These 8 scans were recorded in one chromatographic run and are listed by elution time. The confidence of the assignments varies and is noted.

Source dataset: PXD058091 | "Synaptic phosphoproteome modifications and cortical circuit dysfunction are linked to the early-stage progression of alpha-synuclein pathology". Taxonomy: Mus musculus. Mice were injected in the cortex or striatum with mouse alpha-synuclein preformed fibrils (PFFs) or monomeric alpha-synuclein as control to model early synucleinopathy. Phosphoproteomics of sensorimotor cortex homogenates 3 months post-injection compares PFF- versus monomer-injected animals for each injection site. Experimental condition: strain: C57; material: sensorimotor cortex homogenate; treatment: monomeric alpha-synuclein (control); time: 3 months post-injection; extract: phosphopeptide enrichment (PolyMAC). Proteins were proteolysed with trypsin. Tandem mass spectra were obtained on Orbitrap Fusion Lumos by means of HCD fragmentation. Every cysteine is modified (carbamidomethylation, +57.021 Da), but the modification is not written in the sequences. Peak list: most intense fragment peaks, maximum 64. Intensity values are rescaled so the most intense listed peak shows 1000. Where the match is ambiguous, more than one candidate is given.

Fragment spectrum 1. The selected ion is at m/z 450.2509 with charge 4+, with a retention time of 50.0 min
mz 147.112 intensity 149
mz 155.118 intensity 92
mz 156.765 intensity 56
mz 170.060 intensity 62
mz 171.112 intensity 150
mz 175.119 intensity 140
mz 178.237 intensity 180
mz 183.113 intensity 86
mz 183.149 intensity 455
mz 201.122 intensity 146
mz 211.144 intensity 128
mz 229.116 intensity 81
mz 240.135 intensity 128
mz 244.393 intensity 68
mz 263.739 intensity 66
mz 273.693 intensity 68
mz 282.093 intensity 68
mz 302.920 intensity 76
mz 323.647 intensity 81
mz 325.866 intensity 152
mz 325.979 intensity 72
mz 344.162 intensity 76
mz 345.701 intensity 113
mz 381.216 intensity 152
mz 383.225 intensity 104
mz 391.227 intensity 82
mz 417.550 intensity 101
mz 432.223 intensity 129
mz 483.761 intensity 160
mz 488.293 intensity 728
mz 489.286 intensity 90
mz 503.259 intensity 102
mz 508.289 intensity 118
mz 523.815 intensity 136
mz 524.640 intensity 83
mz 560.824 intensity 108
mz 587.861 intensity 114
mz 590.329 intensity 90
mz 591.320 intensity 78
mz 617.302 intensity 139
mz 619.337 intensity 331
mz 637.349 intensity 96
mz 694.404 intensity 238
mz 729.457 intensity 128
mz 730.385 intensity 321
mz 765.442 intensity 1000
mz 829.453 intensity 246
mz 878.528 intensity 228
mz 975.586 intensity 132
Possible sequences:
#1 KS[Phospho]SIQKAPIAFRPFK (confidence 60%)
#2 KSS[Phospho]IQKAPIAFRPFK (confidence 40%)
Same sequence; the site is what is uncertain.
From protein: Adenylate cyclase type 9 (Adcy9, P51830)
Taxon: Mus musculus
Marked peaks (top candidate): y1 at 147.112, y3 at 391.227, y4(3+) at 183.113, y5 at 694.404, y6 at 765.442, y6(2+) at 383.225, y7 at 878.528, y8 at 975.586, y8(2+) at 488.293, y8(3+) at 325.866, y9(2+) at 523.815, y10(2+) at 587.861
Looks chimeric with: LGITHVLNAAEGR (3+), giving b2 at 171.112, y1 at 175.119, y4 at 432.223, y5 at 503.259, y6 at 617.302, y7 at 730.385, y8 at 829.453

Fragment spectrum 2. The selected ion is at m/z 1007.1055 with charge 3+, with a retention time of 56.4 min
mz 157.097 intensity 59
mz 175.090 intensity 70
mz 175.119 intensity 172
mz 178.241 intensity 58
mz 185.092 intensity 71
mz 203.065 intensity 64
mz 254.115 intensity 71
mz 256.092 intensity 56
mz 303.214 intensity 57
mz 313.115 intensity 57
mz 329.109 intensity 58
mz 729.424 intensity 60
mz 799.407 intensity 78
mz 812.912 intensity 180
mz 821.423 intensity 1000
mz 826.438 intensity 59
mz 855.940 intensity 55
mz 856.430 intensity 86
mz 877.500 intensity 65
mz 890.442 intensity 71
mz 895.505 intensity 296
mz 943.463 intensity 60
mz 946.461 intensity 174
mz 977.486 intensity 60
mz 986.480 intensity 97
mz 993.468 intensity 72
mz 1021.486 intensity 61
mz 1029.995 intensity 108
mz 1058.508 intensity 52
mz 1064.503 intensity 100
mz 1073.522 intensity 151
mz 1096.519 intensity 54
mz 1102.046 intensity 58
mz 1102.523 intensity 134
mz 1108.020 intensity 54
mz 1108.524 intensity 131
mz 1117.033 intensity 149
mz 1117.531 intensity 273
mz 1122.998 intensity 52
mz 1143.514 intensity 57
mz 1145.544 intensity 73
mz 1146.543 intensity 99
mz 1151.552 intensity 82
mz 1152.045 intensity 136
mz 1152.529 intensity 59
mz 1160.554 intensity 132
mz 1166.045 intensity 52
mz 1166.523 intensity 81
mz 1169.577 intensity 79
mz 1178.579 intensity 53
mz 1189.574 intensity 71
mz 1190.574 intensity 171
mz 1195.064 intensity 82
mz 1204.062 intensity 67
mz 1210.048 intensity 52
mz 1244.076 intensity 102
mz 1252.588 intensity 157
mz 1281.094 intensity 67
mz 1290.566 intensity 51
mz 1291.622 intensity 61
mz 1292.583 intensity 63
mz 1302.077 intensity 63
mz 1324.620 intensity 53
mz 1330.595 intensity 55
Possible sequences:
#1 ASDSGPSSSSSSSSS[Phospho]PPRTPFPYITCHR (confidence 85%)
#2 ASDSGPSSSSSS[Phospho]SSSPPRTPFPYITCHR (confidence 5%)
Same sequence; the site is what is uncertain.
Mods: phosphorylation on S15
Mass error: +4.4 ppm
From protein: Drebrin (Dbn1, Q9QXS6)
Taxon: Mus musculus
Marked peaks (top candidate): y1 at 175.119, y7 at 946.461, y9 at 1190.574, y10 at 1291.622, y13(2+) at 821.423, y13-NH3(2+) at 812.912, y17-H3PO4(2+) at 986.480, y18-H3PO4(2+) at 1029.995, y19-H3PO4(2+) at 1073.522, y20-H3PO4(2+) at 1117.033, y21-H3PO4(2+) at 1160.554, y22-H3PO4(2+) at 1204.062, y23-H3PO4(2+) at 1252.588, y24-H3PO4(2+) at 1281.094, y25-H3PO4(2+) at 1324.620, b3-H2O at 256.092, PS-CO internal at 157.097, PS internal at 185.092, SD internal at 203.065, y20-H3PO4(2+)+i at 1117.531

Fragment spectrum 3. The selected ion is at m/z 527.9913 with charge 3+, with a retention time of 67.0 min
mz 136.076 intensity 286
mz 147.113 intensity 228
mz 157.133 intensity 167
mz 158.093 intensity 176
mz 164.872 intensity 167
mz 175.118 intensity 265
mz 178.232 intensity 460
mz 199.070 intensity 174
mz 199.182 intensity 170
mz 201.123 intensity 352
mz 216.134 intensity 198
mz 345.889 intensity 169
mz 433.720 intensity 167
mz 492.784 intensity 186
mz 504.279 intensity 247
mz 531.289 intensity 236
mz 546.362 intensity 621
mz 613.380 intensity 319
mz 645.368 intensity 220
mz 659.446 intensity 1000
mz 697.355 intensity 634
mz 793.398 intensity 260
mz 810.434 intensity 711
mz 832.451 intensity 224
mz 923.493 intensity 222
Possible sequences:
#1 DLKPENLLLASKLK (confidence 90%)
Mods: none
Mass error: +1.2 ppm
From protein: Calcium/calmodulin-dependent protein kinase type II subunit alpha (Camk2a, P11798)
Taxon: Mus musculus
Marked peaks: y1 at 147.113, y5 at 546.362, y6 at 659.446, y11(2+) at 613.380, b6 at 697.355, b7 at 810.434, a2 at 201.123, SK internal at 216.134

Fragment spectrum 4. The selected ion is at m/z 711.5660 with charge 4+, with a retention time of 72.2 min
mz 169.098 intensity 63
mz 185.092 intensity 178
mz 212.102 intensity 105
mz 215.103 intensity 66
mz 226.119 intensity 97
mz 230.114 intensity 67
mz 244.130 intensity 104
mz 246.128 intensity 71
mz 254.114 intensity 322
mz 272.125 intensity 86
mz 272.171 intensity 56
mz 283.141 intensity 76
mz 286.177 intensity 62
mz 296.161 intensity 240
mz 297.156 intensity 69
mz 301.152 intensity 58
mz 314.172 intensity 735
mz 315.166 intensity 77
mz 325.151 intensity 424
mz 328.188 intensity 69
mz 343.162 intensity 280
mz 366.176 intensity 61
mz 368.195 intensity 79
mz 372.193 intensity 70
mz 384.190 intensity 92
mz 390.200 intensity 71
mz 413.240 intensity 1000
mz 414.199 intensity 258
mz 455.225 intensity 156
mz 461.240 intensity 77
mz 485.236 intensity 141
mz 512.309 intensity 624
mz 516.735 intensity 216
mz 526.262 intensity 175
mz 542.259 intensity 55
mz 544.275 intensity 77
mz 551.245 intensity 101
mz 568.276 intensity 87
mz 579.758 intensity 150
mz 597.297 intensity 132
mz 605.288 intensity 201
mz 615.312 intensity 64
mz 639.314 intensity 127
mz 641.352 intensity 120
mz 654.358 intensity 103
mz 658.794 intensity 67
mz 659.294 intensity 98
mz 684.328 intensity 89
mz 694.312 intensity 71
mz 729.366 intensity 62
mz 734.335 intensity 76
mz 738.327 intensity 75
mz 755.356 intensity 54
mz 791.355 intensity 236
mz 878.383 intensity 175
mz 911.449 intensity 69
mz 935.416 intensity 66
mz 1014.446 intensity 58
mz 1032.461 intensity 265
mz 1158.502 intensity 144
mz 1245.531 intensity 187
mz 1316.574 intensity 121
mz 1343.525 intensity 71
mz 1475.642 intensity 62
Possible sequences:
#1 [Acetyl]-AASAAATAAASAATAASAASGS[Phospho]PGSGEGSAGGEK (confidence 99%)
Mods: acetylation on the N-terminus and phosphorylation on S22
Mass error: +3.3 ppm
From protein: Transcription intermediary factor 1-beta (Trim28, Q62318)
Taxon: Mus musculus
Marked peaks: y4 at 390.200, y5 at 461.240, y7 at 605.288, y8 at 734.335, y9 at 791.355, y10 at 878.383, y11 at 935.416, y12 at 1032.461, y12(2+) at 516.735, y15 at 1343.525, b2 at 185.092, b3 at 272.125, b4 at 343.162, b5 at 414.199, b6 at 485.236, y3-H2O at 315.166, y4-H2O at 372.193, y12-H2O at 1014.446, y13-H3PO4(2+) at 551.245, y14-H3PO4 at 1158.502, y14-H3PO4(2+) at 579.758, y15-H3PO4 at 1245.531, y16-H3PO4 at 1316.574, y16-H3PO4(2+) at 658.794, y17-H3PO4(2+) at 694.312, b3-H2O at 254.114, b4-H2O at 325.151, b7-H2O at 568.276, b8-H2O at 639.314, a3 at 244.130, ASA-H2O internal at 212.102, ASA internal at 230.114, ASAA internal at 301.152, y16-H3PO4(2+)+i at 659.294

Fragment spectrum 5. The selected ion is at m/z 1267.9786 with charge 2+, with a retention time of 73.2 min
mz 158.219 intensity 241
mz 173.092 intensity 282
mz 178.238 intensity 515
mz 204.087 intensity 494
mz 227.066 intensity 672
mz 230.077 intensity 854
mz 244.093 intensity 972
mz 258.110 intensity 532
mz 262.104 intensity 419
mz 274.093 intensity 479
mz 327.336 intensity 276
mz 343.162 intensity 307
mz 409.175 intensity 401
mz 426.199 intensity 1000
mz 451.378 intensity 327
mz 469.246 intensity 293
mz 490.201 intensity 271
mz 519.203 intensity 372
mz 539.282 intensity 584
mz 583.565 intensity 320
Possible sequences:
#1 DNLTLWTSDS[Phospho]AGEECDAAEGAEN (confidence 20%)
#2 DNLT[Phospho]LWTSDSAGEECDAAEGAEN (confidence 15%)
#3 DNLTLWTS[Phospho]DSAGEECDAAEGAEN (confidence 15%)
#4 DNLTLWT[Phospho]SDSAGEECDAAEGAEN (confidence 5%)
Same sequence; the site is what is uncertain.
Marked peaks (top candidate): y2 at 262.104, y5 at 519.203, b2 at 230.077, b3 at 343.162, y2-H2O at 244.093, b4-H2O at 426.199, b5-H2O at 539.282, AGE internal at 258.110

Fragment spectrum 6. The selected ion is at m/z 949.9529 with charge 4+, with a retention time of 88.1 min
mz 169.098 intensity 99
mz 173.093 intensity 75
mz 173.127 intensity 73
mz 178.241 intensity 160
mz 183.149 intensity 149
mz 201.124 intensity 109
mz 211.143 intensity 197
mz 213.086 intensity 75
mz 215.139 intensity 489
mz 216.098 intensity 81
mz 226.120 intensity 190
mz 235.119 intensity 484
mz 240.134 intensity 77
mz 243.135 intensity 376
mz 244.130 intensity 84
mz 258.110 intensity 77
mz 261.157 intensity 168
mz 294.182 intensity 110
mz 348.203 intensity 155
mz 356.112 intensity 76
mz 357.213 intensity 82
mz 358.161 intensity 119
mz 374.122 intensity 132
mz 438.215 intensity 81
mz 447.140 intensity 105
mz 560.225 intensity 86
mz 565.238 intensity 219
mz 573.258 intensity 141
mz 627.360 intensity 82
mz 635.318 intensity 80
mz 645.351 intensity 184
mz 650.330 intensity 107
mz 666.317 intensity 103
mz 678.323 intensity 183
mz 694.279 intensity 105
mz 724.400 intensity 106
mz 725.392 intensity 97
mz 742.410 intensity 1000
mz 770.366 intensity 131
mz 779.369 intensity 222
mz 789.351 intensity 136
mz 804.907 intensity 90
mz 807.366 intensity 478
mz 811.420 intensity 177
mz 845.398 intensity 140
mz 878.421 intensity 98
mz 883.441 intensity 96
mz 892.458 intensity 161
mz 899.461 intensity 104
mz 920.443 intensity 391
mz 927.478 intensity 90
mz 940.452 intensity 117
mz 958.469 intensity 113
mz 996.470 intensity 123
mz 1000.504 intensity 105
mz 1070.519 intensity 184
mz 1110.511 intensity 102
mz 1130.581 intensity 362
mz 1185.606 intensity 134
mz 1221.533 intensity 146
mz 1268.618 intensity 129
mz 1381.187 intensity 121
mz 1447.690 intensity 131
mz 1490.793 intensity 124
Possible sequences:
#1 IEDSQPHIPLIDDTDLEEDAALKQNSS[Phospho]PPSSLNK (confidence 85%)
#2 IEDSQPHIPLIDDTDLEEDAALKQNS[Phospho]SPPSSLNK (confidence 5%)
Same sequence; the site is what is uncertain.
Mods: phosphorylation on S27
Mass error: +2.6 ppm
From protein: Plasma membrane calcium-transporting ATPase 2 (Atp2b2, Q9R0K7)
Taxon: Mus musculus
Marked peaks (top candidate): y2 at 261.157, y6 at 645.351, y7 at 742.410, b2 at 243.135, b3 at 358.161, b5 at 573.258, b7 at 807.366, b8 at 920.443, b10 at 1130.581, b15(2+) at 845.398, y2-NH3 at 244.130, y3-NH3 at 357.213, y7-H2O at 724.400, y7-NH3 at 725.392, y8-H3PO4 at 811.420, y11-NH3 at 1221.533, b7-H2O at 789.351, b14-NH3(2+) at 779.369, a2 at 215.139, a8 at 892.458, SL-CO internal at 173.127, IP-CO internal at 183.149, SL internal at 201.124, IP internal at 211.143, SQ internal at 216.098, QP internal at 226.120, PH internal at 235.119, DAA internal at 258.110, PHI internal at 348.203, EED-H2O internal at 356.112, EED internal at 374.122

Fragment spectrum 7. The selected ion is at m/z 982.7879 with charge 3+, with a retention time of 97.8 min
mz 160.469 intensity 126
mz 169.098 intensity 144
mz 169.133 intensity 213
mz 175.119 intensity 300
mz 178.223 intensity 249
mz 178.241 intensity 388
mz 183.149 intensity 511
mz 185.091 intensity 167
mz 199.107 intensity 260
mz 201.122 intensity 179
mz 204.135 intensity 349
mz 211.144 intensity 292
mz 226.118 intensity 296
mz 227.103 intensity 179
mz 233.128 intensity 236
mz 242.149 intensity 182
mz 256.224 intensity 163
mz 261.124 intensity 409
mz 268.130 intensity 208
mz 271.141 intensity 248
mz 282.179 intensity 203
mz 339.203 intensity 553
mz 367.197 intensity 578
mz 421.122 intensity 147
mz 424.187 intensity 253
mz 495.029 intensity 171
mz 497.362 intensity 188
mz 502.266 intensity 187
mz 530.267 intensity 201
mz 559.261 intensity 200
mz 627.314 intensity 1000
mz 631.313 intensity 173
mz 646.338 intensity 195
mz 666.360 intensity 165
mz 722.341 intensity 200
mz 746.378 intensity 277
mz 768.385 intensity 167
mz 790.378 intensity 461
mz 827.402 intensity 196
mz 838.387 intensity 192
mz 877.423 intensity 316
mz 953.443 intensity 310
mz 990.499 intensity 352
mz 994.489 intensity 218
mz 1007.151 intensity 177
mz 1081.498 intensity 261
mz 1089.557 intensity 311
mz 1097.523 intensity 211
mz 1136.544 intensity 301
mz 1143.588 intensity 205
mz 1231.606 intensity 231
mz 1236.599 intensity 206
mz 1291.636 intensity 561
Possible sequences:
#1 VGNIEYFGMGGYYGFPLQYYPYYGK (confidence 90%)
Mods: none
Mass error: +0.3 ppm
From protein: Sodium/potassium-transporting ATPase subunit beta-1 (Atp1b1, P14094)
Taxon: Mus musculus
Marked peaks: y2 at 204.135, y3 at 367.197, y4 at 530.267, y5 at 627.314, y6 at 790.378, y7 at 953.443, y8 at 1081.498, y10 at 1291.636, b3 at 271.141, PLQ internal at 339.203, YYP internal at 424.187, PLQY internal at 502.266

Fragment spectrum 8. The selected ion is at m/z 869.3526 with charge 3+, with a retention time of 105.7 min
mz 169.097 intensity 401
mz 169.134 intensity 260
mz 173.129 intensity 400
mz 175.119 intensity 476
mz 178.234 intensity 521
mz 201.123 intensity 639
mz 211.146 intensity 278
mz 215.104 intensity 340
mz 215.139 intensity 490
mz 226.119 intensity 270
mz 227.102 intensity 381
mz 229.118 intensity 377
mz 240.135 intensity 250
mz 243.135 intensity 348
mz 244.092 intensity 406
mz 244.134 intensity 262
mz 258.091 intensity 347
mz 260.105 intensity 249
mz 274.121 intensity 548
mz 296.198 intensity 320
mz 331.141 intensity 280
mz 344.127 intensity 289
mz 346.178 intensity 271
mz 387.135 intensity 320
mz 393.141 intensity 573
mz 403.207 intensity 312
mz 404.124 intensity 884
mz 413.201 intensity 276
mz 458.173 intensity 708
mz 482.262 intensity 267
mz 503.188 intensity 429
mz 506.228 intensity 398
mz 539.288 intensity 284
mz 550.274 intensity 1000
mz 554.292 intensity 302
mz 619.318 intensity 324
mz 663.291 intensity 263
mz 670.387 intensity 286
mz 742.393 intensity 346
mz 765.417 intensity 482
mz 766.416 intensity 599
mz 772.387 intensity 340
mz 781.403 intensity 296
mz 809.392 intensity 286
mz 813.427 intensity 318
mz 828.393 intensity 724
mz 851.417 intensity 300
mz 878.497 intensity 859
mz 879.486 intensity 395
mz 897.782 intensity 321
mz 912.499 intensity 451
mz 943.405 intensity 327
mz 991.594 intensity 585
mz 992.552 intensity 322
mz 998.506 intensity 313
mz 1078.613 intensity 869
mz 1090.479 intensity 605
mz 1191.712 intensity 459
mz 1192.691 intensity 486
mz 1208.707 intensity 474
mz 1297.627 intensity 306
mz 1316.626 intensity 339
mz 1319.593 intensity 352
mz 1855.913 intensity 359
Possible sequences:
#1 EGGSGS[Phospho]PSFSSPMDIFDMFFGGGGR (confidence 35%)
#2 EGGSGSPSFSS[Phospho]PMDIFDMFFGGGGR (confidence 25%)
#3 EGGSGSPSFS[Phospho]SPMDIFDMFFGGGGR (confidence 10%)
#4 EGGSGSPS[Phospho]FSSPMDIFDMFFGGGGR (confidence 10%)
Same sequence; the site is what is uncertain.
From protein: DnaJ homolog subfamily A member 4 (Dnaja4, Q9JMC3)
Taxon: Mus musculus
Marked peaks (top candidate): y1 at 175.119, y4 at 346.178, y5 at 403.207, y6 at 550.274, y8 at 828.393, y9 at 943.405, y10 at 1090.479, b3 at 244.092
Looks chimeric with: IEKELEAVCQDVLSLLDNYLIK (3+), giving b2 at 243.135, b6 at 742.393, y6 at 765.417, y7 at 878.497, b8 at 912.499, y9 at 1078.613